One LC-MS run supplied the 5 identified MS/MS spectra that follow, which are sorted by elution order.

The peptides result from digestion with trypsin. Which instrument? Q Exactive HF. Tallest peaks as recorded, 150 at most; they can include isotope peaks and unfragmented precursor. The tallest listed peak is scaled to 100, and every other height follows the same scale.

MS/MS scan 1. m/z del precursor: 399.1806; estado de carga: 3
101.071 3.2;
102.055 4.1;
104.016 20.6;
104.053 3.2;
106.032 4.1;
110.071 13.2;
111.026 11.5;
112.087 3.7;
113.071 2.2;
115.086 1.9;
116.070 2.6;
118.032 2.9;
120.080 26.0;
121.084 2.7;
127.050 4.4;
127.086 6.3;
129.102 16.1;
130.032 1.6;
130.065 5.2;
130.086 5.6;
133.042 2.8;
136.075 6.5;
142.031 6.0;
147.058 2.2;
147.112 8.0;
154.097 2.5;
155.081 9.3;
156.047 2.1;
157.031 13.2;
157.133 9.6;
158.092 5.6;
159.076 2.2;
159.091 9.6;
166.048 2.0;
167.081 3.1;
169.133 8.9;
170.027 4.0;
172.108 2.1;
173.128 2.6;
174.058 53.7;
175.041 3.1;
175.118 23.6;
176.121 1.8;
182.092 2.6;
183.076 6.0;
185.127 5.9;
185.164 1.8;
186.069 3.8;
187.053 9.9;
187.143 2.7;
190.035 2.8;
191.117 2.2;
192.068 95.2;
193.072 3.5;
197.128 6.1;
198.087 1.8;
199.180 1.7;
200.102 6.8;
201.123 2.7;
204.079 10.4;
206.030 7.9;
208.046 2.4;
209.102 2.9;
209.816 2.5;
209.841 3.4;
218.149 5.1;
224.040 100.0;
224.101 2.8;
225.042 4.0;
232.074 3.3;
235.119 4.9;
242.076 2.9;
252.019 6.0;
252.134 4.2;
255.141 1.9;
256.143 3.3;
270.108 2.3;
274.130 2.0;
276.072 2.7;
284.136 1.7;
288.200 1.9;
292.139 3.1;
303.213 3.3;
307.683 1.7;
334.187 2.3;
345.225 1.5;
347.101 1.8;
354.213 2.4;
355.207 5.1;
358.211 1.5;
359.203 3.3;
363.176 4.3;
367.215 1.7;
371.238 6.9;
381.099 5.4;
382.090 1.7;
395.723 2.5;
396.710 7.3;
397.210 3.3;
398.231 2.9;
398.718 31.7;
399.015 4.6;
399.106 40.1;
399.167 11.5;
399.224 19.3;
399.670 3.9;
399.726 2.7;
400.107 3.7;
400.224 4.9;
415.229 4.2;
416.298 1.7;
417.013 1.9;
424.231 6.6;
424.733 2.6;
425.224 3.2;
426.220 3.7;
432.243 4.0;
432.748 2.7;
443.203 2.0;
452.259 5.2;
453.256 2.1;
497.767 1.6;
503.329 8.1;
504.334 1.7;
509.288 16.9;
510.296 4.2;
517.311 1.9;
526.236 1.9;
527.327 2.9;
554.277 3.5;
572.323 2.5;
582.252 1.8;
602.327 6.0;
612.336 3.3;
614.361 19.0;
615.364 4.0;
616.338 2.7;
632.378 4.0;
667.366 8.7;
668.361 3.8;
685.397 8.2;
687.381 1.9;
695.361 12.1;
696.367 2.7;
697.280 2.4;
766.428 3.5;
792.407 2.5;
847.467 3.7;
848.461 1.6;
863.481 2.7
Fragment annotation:
147.11 y1
218.15 y2
355.21 y3
452.26 y4
509.29 y5
255.14 y5^2
695.36 y6
792.41 y7
396.71 y7^2
425.22 y8^2
232.07 b2
347.10 b3
129.10 y1-H2O
130.09 y1-NH3
201.12 y2-NH3
204.08 a2
110.07 immonium H
159.09 immonium W
397.21 y7^2 13C
510.30 y5 13C
696.37 y6 13C
Candidates, best first: {"GC[+71.0371]DGPWGPHAK": "probable, 90%"}

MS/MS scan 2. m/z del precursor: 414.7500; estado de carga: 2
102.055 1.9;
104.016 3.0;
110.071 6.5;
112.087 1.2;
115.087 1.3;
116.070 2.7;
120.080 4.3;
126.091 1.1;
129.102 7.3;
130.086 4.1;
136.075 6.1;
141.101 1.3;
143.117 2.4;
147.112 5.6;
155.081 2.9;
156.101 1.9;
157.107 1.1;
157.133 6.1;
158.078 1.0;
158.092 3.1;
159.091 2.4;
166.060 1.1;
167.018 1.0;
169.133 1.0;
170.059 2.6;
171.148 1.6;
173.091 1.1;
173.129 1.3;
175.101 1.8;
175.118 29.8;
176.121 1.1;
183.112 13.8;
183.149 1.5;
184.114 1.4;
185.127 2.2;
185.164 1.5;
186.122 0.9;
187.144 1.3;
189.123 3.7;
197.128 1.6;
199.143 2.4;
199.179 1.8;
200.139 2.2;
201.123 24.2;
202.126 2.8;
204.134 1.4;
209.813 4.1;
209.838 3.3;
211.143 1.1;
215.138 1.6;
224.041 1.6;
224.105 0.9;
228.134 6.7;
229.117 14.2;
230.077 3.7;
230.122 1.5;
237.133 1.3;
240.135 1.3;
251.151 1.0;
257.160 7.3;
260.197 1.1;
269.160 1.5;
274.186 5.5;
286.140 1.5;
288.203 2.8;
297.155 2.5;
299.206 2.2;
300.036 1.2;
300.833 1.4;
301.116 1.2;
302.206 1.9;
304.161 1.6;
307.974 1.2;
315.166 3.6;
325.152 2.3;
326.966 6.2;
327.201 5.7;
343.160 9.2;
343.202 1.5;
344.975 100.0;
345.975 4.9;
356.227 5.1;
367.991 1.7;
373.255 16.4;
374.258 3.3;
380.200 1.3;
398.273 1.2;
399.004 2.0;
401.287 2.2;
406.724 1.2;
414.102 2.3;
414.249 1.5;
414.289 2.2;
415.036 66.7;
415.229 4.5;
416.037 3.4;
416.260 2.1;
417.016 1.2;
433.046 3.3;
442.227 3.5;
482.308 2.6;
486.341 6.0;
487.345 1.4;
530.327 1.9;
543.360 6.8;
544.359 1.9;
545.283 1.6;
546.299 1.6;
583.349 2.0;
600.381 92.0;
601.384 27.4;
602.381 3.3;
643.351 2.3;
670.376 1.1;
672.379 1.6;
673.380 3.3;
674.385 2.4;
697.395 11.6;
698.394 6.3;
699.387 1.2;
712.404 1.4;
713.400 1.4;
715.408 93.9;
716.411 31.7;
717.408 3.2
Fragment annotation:
175.12 y1
274.19 y2
373.26 y3
486.34 y4
543.36 y5
600.38 y6
715.41 y7
229.12 b2
286.14 b3
343.16 b4
157.11 y1-H2O
158.09 y1-NH3
257.16 y2-NH3
356.23 y3-NH3
583.35 y6-NH3
697.40 y7-H2O
325.15 b4-H2O
201.12 a2
315.17 a4
171.15 VV-CO internal
199.14 VV internal
228.13 GGI internal
230.08 DGG internal
327.20 GGIV internal
112.09 immonium R-NH3
176.12 y1 13C
202.13 a2 13C
230.12 b2 13C
374.26 y3 13C
487.35 y4 13C
544.36 y5 13C
601.38 y6 13C
698.39 y7-H2O 13C
716.41 y7 13C
Candidates, best first: {"IDGGIVVR": "secure, 99%"}
Mods: none; Elemental formula: C36H65N11O11; Calculated monoisotopic mass: 827.4865 Da; Precursor mass error: -1.3 ppm; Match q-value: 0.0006

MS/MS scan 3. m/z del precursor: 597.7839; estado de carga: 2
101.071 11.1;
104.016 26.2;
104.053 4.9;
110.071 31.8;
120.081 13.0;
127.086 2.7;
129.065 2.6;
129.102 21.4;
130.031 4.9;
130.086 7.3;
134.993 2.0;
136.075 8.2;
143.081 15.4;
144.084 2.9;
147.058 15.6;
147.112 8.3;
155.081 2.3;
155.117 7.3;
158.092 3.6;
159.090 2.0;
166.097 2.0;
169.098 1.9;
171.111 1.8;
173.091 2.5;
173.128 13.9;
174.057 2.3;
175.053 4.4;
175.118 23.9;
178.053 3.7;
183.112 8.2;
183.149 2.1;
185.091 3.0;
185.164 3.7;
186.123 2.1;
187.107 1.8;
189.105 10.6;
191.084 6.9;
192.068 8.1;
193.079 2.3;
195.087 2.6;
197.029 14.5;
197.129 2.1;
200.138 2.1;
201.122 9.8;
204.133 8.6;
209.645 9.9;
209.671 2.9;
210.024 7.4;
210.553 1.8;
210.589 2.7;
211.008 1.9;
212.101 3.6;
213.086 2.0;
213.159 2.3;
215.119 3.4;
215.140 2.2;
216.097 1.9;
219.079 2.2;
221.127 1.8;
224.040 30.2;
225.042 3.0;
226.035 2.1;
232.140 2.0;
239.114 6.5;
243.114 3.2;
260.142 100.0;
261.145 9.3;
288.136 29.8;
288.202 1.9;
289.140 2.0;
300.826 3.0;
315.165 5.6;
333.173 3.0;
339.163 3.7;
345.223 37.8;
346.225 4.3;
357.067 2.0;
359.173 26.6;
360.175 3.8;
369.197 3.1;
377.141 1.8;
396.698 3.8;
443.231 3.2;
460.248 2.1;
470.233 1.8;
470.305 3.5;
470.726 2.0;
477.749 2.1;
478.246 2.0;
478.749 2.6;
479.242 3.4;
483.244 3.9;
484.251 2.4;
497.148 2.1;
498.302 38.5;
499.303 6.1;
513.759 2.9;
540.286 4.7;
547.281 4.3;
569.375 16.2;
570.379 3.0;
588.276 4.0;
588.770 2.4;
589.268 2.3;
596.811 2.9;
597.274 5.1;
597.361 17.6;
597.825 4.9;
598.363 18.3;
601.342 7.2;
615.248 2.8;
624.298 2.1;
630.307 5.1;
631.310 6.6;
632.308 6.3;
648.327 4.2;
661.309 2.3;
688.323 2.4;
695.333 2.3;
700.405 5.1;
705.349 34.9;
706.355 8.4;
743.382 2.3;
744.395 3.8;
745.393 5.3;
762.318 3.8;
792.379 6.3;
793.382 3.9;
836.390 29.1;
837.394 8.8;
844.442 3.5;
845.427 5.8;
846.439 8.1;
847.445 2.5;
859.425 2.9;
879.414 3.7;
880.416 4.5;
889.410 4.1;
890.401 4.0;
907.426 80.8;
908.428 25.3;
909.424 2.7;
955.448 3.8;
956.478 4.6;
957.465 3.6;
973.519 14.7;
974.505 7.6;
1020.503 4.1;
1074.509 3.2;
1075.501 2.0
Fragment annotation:
175.12 y1
288.20 y2
345.22 y3
460.25 y4
547.28 y5
648.33 y6
705.35 y7
836.39 y8
907.43 y9
1020.50 y10
288.14 b2
359.17 b3
158.09 y1-NH3
688.32 y7-NH3
889.41 y9-H2O
890.40 y9-NH3
147.06 a1
260.14 a2
588.77 prec-H2O^2
171.11 GL internal
104.05 immonium M
261.15 a2 13C
289.14 b2 13C
346.23 y3 13C
360.18 b3 13C
589.27 prec-H2O^2 13C
706.36 y7 13C
837.39 y8 13C
908.43 y9 13C
909.42 y9 13C2
Candidates, best first: {"C[+71.0371]IAMGTSDGLR": "probable, 90%"}

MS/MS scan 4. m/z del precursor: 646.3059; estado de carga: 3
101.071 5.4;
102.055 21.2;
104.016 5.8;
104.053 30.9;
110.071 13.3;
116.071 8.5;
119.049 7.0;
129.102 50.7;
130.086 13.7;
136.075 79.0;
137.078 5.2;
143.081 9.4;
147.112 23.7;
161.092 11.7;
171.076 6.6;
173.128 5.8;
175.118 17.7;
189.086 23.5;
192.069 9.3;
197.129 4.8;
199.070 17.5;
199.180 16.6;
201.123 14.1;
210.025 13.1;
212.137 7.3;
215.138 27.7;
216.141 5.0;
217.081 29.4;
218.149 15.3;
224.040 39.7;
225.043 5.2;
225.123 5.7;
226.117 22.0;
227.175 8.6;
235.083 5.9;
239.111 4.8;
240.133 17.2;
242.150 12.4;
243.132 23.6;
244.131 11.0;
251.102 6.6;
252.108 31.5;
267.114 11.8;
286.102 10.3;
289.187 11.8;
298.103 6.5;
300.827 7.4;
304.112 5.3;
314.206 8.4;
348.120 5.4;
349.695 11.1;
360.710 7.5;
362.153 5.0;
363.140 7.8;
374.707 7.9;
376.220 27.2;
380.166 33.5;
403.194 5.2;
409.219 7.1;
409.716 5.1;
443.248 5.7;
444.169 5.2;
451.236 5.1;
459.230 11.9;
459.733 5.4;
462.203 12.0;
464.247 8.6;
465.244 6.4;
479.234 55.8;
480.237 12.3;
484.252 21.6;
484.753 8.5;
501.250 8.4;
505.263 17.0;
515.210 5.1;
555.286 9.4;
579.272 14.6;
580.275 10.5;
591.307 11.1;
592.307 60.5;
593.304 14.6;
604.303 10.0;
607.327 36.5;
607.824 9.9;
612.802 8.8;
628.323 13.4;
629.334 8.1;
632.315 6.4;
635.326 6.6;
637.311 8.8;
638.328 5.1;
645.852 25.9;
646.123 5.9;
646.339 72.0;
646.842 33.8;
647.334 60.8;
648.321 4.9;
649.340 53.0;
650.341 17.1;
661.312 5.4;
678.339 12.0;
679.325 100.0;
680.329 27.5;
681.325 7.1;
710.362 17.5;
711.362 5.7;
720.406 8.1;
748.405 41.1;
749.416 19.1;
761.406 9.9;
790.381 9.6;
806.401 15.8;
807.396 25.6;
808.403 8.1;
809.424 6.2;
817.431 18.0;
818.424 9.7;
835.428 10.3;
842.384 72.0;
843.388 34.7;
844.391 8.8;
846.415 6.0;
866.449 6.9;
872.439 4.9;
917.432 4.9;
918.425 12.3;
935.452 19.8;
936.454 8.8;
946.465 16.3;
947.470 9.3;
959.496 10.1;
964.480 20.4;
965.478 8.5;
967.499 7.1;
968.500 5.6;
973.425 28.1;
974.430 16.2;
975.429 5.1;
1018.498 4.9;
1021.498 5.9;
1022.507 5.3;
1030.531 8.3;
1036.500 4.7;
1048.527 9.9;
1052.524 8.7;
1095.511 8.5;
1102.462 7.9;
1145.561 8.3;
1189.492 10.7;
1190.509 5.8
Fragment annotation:
147.11 y1
218.15 y2
289.19 y3
376.22 y4
505.26 y5
679.33 y7
842.38 y8
973.43 y9
1102.46 y10
1189.49 y11
252.11 b2
380.17 b3
479.23 b4
649.34 b6
748.41 b7
374.71 b7^2
964.48 b9
1095.51 b10
129.10 y1-H2O
130.09 y1-NH3
201.12 y2-NH3
244.13 y5-H2O^2
661.31 y7-H2O
235.08 b2-NH3
362.15 b3-H2O
363.14 b3-NH3
462.20 b4-NH3
632.32 b6-NH3
817.43 b8-H2O
409.22 b8-H2O^2
946.47 b9-H2O
451.24 a4
143.08 AA internal
189.09 SE-CO internal
199.07 SE-H2O internal
217.08 SE internal
251.10 YS internal
286.10 SSE-H2O internal
304.11 SSE internal
348.12 SEM internal
101.07 immonium Q
102.06 immonium E
104.05 immonium M
110.07 immonium H
136.08 immonium Y
137.08 immonium Y 13C
480.24 b4 13C
650.34 b6 13C
680.33 y7 13C
843.39 y8 13C
844.39 y8 13C2
947.47 b9-H2O 13C
965.48 b9 13C
974.43 y9 13C
975.43 y9 13C2
Candidates, best first: {"NHQVIGVSEMYSSESAAK": "secure, 99%"}
Mods: none; Elemental formula: C81H129N23O30S; Calculated monoisotopic mass: 1935.8996 Da; Precursor mass error: -1.9 ppm; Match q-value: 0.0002

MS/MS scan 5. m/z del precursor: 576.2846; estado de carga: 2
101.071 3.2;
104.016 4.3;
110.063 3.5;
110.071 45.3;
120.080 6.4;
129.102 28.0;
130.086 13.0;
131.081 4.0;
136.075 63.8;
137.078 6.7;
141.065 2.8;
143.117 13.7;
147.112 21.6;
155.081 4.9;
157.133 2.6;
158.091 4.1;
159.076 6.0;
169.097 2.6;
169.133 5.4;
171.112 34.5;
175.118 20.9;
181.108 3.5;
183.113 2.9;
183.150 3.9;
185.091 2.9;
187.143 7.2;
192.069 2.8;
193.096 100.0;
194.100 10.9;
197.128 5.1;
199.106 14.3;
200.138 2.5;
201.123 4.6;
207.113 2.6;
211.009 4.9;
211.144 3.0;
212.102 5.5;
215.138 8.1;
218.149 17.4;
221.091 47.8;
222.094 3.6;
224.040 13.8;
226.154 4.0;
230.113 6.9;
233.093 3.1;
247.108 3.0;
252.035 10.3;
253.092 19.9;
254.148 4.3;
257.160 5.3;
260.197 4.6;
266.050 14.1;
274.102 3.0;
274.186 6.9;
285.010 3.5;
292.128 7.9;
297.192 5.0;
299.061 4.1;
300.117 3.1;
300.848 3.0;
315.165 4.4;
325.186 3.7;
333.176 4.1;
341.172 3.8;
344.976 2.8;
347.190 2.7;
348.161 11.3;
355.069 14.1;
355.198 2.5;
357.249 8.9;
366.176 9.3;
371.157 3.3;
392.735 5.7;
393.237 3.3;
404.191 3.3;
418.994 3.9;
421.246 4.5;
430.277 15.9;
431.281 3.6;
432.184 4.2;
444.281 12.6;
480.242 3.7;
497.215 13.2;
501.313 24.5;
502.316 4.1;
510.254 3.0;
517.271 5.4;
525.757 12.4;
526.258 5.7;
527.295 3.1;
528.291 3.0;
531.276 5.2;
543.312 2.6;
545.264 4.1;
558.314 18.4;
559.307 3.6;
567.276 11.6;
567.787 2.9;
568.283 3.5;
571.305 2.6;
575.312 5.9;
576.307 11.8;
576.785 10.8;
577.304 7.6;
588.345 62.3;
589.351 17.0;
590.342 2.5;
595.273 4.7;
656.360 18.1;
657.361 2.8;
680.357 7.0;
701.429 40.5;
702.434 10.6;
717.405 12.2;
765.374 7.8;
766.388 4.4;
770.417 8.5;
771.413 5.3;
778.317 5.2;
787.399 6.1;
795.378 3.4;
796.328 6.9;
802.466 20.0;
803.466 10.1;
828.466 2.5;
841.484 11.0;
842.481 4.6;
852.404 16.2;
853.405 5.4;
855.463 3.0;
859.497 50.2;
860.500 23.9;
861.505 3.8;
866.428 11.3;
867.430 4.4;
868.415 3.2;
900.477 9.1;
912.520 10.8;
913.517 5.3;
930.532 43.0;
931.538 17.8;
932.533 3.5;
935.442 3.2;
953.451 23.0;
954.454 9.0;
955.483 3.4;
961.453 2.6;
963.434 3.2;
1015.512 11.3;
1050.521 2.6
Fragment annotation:
147.11 y1
218.15 y2
333.18 y3
480.24 y4
567.28 y5
680.36 y6
795.38 y7
852.40 y8
953.45 y9
525.76 y10^2
199.11 b2
129.10 y1-H2O
130.09 y1-NH3
200.14 y2-H2O
201.12 y2-NH3
315.17 y3-H2O
935.44 y9-H2O
171.11 a2
120.08 immonium F
526.26 y10^2 13C
568.28 y5 13C
853.41 y8 13C
954.45 y9 13C
Candidates, best first: {"TPTGDLSFDAK": "secure, 99%"}
Mods: none; Elemental formula: C50H78N12O19; Calculated monoisotopic mass: 1150.5506 Da; Precursor mass error: +3.5 ppm; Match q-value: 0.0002
Probably co-isolated: HDLMPDSPLK (2+), giving b2 253.09, y2 260.20, y3 357.25, b3 366.18, y4 444.28, b4 497.22, y5 559.31, y6 656.36, y7 787.40, b7 796.33, y8 900.48, y9 1015.51